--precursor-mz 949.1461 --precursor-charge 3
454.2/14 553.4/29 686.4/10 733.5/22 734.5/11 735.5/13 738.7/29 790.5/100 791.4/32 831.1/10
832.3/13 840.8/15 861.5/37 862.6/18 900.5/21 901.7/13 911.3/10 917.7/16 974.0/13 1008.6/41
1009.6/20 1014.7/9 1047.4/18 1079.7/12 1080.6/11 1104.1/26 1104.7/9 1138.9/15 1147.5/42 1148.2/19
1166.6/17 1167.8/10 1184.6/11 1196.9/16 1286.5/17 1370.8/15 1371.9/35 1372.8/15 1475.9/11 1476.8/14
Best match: (pyro)-QTIQVSLM(ox)LNGWPVISAFAGDQDVTR
Estimated confidence: probable
Runners-up: -
Molecular formula: C126H197N33O40S | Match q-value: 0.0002 | Neutral mass: 2844.416 Da | Residues whose order the peaks leave open: Q1-Q4, S6-L7, L9-G11, P13-I15, D21-R26
Peak identities:
454.2/14[b4] 553.4/29[b5] 686.4/10[none] 733.5/22[y6] 734.5/11[none] 735.5/13[b7-H2O] 738.7/29[y14²⁺] 790.5/100[y7] 791.4/32[y7 13C] 831.1/10[none]
832.3/13[none] 840.8/15[b15²⁺] 861.5/37[y8] 862.6/18[y8 13C] 900.5/21[b8] 901.7/13[b8 13C] 911.3/10[none] 917.7/16[none] 974.0/13[none] 1008.6/41[y9]
1009.6/20[y9 13C] 1014.7/9[none] 1047.4/18[y19²⁺] 1079.7/12[y10] 1080.6/11[none] 1104.1/26[none] 1104.7/9[none] 1138.9/15[none] 1147.5/42[y21²⁺] 1148.2/19[none]
1166.6/17[y11] 1167.8/10[y11 13C] 1184.6/11[b11] 1196.9/16[y22²⁺] 1286.5/17[none] 1370.8/15[b12] 1371.9/35[none] 1372.8/15[none] 1475.9/11[y14] 1476.8/14[none]

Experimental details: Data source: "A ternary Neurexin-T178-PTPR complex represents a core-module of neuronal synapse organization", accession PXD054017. Organisms in this study: Mus musculus and Rattus norvegicus. Sample details: material: brain membrane fraction; treatment: affinity purification with anti-NRX1-3; method: Orbitrap Elite, CID top10. Digestion was done with trypsin. Fragmentation type: CID. Fragments were measured at unit resolution, so match them within 0.5 m/z.